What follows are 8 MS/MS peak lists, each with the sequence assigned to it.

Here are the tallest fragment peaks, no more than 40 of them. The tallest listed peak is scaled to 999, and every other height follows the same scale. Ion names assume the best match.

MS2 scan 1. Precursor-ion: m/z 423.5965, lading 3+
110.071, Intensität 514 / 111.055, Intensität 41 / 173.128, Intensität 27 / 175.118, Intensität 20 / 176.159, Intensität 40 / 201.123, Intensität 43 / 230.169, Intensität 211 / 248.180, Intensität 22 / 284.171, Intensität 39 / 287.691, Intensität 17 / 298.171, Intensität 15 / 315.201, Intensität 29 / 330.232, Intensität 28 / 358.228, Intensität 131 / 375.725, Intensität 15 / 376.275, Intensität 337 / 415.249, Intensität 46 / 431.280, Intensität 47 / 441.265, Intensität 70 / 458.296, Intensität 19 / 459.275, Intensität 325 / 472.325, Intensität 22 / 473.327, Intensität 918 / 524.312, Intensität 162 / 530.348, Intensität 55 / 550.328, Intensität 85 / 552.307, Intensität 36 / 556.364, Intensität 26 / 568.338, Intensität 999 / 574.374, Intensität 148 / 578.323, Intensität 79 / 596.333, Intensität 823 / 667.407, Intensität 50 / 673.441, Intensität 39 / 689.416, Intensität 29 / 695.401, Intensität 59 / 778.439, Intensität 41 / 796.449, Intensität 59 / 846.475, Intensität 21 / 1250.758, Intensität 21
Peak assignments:
376.275 → y1
473.327 → y2
574.374 → y3
287.691 → y3++
673.441 → y4
358.228 → b1
459.275 → b2
596.333 → b3
695.401 → b4
796.449 → b5
556.364 → y3-H2O
441.265 → b2-H2O
578.323 → b3-H2O
778.439 → b5-H2O
330.232 → a1
431.280 → a2
568.338 → a3
667.407 → a4
173.128 → int VT-CO
201.123 → int VT
110.071 → imm. H
230.169 → intact tag
Likeliest peptide: [+229.1629]-QTHVTPK[+229.1629] 99%
PTMs: a TMT 6/10/11-plex tag on the N-terminus and a TMT 6/10/11-plex tag on K7
Formula: C51[13C]8H99N13[15N]2O15
Matched intensity: 87%
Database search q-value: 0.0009
Residues the ladder does not order: none

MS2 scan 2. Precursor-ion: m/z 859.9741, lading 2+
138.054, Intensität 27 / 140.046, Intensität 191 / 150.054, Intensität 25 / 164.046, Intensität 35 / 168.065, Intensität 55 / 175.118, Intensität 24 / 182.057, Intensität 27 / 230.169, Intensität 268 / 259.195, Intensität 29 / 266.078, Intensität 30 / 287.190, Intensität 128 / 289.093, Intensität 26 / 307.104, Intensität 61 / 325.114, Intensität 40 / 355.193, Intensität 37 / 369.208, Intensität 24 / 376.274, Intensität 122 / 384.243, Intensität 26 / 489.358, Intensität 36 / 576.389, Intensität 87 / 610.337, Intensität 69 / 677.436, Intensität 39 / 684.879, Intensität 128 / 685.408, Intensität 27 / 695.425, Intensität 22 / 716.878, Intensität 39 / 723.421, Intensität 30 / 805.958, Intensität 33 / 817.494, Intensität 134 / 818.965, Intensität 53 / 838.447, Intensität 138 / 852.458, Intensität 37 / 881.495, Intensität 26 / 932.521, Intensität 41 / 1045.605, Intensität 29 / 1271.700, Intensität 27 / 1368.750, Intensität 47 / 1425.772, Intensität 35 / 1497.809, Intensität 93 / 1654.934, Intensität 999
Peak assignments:
376.274 → y1
489.358 → y2
576.389 → y3
677.436 → y4
881.495 → y6
716.878 → y11++
287.190 → b1
384.243 → b2
610.337 → b4
723.421 → b5
838.447 → b6
817.494 → y6-CH4SO
932.521 → y7-CH4SO
1045.605 → y8-CH4SO
1271.700 → y10-CH4SO
1368.750 → y11-CH4SO
684.879 → y11-CH4SO++
259.195 → a1
695.425 → a5
230.169 → intact tag
Likeliest peptide: [+229.1629]-GPPEIDGM[+15.9949]TSLK[+229.1629] 99%
PTMs: a TMT 6/10/11-plex tag on the N-terminus, oxidation on M8 and a TMT 6/10/11-plex tag on K12
Formula: C69[13C]8H129N15[15N]2O24S
Matched intensity: 44%
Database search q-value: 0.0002
Residues the ladder does not order: P3-E4, G7-M8

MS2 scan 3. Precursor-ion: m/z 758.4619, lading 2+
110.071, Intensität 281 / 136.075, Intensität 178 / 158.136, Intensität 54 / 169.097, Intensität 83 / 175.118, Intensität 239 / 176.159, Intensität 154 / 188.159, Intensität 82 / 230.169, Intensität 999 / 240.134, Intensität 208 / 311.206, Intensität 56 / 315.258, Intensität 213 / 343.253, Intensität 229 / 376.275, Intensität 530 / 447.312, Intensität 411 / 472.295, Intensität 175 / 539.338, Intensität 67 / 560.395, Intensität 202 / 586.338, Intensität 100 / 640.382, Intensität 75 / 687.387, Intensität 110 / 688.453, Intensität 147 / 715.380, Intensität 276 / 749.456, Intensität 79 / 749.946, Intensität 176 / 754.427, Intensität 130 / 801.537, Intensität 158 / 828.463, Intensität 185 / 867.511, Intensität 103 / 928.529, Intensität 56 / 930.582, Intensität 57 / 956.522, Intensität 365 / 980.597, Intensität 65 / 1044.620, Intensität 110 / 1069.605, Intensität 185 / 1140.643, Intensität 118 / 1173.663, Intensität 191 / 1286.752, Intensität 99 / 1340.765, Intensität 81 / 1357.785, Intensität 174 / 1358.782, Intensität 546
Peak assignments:
376.275 → y1
447.312 → y2
560.395 → y3
688.453 → y4
801.537 → y5
930.582 → y6
1044.620 → y7
1173.663 → y8
343.253 → b1
472.295 → b2
586.338 → b3
715.380 → b4
828.463 → b5
956.522 → b6
1069.605 → b7
1140.643 → b8
315.258 → a1
687.387 → a4
928.529 → a6
749.456 → precursor-H2O++
749.946 → precursor-NH3++
230.169 → intact tag
Likeliest peptide: [+229.1629]-IENELQIAK[+229.1629] 99%
PTMs: a TMT 6/10/11-plex tag on the N-terminus and a TMT 6/10/11-plex tag on K9
Formula: C62[13C]8H120N14[15N]2O20
Matched intensity: 65%
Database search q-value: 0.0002
Residues the ladder does not order: none

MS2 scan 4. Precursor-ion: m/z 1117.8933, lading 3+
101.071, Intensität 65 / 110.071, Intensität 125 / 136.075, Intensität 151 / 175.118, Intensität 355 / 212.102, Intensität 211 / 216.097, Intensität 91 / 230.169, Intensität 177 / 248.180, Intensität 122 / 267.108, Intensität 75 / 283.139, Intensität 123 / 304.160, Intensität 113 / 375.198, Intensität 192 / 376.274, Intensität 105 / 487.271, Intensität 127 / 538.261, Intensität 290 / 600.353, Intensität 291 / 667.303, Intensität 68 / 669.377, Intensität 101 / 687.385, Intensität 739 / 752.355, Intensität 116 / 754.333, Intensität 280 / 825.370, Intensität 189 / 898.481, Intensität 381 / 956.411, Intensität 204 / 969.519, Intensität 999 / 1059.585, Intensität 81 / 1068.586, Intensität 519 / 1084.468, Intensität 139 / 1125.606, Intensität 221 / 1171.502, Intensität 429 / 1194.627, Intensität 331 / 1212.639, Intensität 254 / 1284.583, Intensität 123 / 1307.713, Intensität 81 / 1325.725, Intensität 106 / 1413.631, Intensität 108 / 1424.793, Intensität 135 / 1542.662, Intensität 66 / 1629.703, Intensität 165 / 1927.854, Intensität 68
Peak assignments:
175.118 → y1
304.160 → y2
375.198 → y3
538.261 → y4
667.303 → y5
754.333 → y6
825.370 → y7
956.411 → y8
1084.468 → y9
1171.502 → y10
1284.583 → y11
1413.631 → y12
1542.662 → y13
1629.703 → y14
1927.854 → y17
487.271 → b3
600.353 → b4
687.385 → b5
898.481 → b7
969.519 → b8
1068.586 → b9
1125.606 → b10
1212.639 → b11
1325.725 → b12
1424.793 → b13
669.377 → b5-H2O
1194.627 → b11-H2O
1307.713 → b12-H2O
212.102 → int PN
216.097 → int QS
283.139 → int PNA
101.071 → imm. Q
136.075 → imm. Y
230.169 → intact tag
Likeliest peptide: [+229.1629]-EGALSPNAVGSIVGLQSEEISQMASEYAER 99%
PTMs: a TMT 6/10/11-plex tag on the N-terminus
Formula: C139[13C]4H232N37[15N]O52S
Matched intensity: 93%
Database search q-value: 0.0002
Residues the ladder does not order: E1-A3, P6-N7, G14-Q16

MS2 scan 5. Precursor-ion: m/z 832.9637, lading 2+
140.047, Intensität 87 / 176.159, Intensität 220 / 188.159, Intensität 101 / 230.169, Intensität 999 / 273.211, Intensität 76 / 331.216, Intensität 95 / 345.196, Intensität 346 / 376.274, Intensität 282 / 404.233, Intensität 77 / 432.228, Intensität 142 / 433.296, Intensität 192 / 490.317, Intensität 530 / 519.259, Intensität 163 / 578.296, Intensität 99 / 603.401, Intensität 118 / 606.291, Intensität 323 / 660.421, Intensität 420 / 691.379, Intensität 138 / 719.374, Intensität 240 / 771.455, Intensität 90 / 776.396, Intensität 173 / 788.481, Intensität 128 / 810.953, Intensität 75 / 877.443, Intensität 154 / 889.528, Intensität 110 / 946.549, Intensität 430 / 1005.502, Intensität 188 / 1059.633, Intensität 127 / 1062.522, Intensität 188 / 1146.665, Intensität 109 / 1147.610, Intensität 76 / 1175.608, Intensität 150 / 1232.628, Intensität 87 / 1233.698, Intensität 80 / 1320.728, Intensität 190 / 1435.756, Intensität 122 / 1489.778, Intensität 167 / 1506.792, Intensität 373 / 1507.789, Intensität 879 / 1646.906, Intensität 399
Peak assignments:
376.274 → y1
433.296 → y2
490.317 → y3
603.401 → y4
660.421 → y5
788.481 → y6
889.528 → y7
946.549 → y8
1059.633 → y9
1146.665 → y10
1233.698 → y11
1320.728 → y12
345.196 → b1
432.228 → b2
519.259 → b3
606.291 → b4
719.374 → b5
776.396 → b6
877.443 → b7
1005.502 → b8
1062.522 → b9
1175.608 → b10
1232.628 → b11
771.455 → y6-NH3
404.233 → a2
578.296 → a4
691.379 → a5
1147.610 → a10
230.169 → intact tag
Likeliest peptide: [+229.1629]-DSSSLGTQGLGGK[+229.1629] 99%
PTMs: a TMT 6/10/11-plex tag on the N-terminus and a TMT 6/10/11-plex tag on K13
Formula: C64[13C]8H123N17[15N]2O25
Matched intensity: 71%
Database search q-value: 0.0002
Residues the ladder does not order: none

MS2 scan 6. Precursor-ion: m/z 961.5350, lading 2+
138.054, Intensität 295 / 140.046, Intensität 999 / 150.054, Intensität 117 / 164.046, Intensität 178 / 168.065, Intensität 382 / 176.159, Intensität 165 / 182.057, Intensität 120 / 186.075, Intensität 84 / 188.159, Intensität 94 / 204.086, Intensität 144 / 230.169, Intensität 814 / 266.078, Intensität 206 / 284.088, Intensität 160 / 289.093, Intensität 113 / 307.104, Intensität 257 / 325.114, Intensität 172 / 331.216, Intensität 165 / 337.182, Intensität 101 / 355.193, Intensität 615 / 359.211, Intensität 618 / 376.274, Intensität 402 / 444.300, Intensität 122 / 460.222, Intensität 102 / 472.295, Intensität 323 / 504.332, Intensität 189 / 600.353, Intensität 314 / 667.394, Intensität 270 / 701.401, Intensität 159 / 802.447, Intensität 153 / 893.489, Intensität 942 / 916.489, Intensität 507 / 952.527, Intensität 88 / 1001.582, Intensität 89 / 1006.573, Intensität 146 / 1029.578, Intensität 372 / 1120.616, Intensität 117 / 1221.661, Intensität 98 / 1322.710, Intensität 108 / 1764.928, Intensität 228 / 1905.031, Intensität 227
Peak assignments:
376.274 → y1
504.332 → y2
667.394 → y3
893.489 → y5
1006.573 → y6
1120.616 → y7
1221.661 → y8
1322.710 → y9
359.211 → b1
472.295 → b2
600.353 → b3
701.401 → b4
802.447 → b5
916.489 → b6
1029.578 → b7
331.216 → a1
444.300 → a2
1001.582 → a7
952.527 → precursor-H2O++
230.169 → intact tag
Likeliest peptide: [+229.1629]-EIQTTNLPEYQK[+229.1629] 99%
PTMs: a TMT 6/10/11-plex tag on the N-terminus and a TMT 6/10/11-plex tag on K12
Formula: C80[13C]8H142N18[15N]2O27
Matched intensity: 56%
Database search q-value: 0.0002
Residues the ladder does not order: P8-E9

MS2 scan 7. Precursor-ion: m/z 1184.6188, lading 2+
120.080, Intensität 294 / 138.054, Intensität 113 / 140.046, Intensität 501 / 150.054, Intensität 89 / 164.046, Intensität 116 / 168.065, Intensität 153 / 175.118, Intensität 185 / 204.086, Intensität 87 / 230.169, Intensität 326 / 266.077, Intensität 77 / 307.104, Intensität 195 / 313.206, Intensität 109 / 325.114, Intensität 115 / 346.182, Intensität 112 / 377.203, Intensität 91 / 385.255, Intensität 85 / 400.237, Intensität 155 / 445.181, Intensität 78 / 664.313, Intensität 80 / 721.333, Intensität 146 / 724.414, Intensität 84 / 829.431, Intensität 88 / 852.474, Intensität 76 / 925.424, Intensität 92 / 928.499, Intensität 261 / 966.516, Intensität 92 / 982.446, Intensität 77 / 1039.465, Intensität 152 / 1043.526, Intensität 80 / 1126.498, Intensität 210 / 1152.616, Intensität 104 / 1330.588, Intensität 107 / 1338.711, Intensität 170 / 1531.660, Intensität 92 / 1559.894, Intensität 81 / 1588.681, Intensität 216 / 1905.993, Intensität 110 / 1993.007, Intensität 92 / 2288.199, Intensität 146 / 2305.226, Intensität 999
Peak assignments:
175.118 → y1
385.255 → y3
829.431 → y8
928.499 → y9
1043.526 → y10
1338.711 → y13
377.203 → b1
400.237 → b2-CH4SO
724.414 → b5-CH4SO
852.474 → b6-CH4SO
966.516 → b7-CH4SO
1152.616 → precursor-CH4SO++
230.169 → intact tag
Likeliest peptide: [+229.1629]-M[+15.9949]SPVQQNPVVDVGAGMQPLR 90%
PTMs: a TMT 6/10/11-plex tag on the N-terminus and oxidation on M1
Formula: C98[13C]4H171N28[15N]O31S2
Matched intensity: 28%
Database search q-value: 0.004
Residues the ladder does not order: S2-N7, P8-V10, G13-Q17, P18-L19

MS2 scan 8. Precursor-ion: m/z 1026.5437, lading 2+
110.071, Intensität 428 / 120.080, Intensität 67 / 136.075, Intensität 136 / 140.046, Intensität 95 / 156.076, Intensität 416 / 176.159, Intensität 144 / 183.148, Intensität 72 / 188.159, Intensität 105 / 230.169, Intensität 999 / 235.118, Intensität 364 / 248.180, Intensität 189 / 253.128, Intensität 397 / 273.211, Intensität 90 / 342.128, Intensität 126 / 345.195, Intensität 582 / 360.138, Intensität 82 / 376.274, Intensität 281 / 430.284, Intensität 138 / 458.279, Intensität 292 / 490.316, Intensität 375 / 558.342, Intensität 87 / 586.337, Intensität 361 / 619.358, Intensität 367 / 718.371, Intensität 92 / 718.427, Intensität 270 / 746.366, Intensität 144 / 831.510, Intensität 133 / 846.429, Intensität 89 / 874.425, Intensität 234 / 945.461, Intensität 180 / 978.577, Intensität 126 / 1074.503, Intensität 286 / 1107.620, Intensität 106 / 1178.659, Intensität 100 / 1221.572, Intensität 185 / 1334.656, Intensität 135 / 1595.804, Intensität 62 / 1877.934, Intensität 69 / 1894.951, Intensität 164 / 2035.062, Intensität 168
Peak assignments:
376.274 → y1
490.316 → y2
619.358 → y3
718.427 → y4
831.510 → y5
978.577 → y6
1107.620 → y7
1178.659 → y8
345.195 → b1
458.279 → b2
586.337 → b3
746.366 → b4
874.425 → b5
945.461 → b6
1074.503 → b7
1221.572 → b8
1334.656 → b9
430.284 → a2
558.342 → a3
718.371 → a4
846.429 → a5
120.080 → imm. F
230.169 → intact tag
Likeliest peptide: [+229.1629]-DLQC[+57.0215]QAEFIVENK[+229.1629] 99%
PTMs: a TMT 6/10/11-plex tag on the N-terminus, carbamidomethylation on C4 and a TMT 6/10/11-plex tag on K13
Formula: C84[13C]8H148N20[15N]2O28S
Matched intensity: 64%
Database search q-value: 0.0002
Residues the ladder does not order: none

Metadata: Derived from Nematostella vectensis. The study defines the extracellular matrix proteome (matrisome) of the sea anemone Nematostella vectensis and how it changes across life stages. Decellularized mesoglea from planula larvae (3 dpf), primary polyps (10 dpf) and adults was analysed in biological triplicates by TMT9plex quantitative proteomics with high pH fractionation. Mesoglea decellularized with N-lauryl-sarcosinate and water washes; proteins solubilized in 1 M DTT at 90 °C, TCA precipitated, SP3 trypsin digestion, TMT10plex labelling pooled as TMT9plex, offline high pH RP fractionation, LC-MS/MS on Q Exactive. The proteins underwent trypsin digestion. The mass spectrometer was Q Exactive.